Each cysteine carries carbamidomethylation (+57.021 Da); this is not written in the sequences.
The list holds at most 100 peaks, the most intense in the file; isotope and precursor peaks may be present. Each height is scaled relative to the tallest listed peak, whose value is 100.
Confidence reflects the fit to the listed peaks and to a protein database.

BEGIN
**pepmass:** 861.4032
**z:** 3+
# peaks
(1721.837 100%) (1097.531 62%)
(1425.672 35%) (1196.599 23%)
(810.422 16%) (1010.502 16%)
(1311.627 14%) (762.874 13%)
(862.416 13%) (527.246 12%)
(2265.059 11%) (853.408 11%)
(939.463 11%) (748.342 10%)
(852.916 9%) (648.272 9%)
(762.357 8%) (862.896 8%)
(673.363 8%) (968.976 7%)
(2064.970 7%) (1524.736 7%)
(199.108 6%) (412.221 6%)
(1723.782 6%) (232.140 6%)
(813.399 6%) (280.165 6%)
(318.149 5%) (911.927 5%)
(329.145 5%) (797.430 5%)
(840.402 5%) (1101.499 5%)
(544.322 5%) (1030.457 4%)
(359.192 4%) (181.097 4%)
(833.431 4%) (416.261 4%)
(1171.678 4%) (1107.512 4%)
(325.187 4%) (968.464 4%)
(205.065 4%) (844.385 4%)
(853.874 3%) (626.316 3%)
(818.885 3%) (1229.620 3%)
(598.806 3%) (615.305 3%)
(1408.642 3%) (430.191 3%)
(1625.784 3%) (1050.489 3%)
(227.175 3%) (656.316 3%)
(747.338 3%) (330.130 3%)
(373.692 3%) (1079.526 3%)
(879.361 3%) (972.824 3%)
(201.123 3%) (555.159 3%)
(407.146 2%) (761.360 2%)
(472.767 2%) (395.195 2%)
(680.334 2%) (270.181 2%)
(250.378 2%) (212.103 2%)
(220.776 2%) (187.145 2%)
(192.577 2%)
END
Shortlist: no confident match
Neutral mass: 2581.188 Da

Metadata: Organism of origin: Saccharomyces cerevisiae. Recorded for this sample: material: affinity pull-down eluate. The peptides come from proteins digested with trypsin. The spectra were recorded on Orbitrap Fusion Lumos. Fragment m/z values are singly charged equivalents where a charge could be assigned, and as recorded otherwise.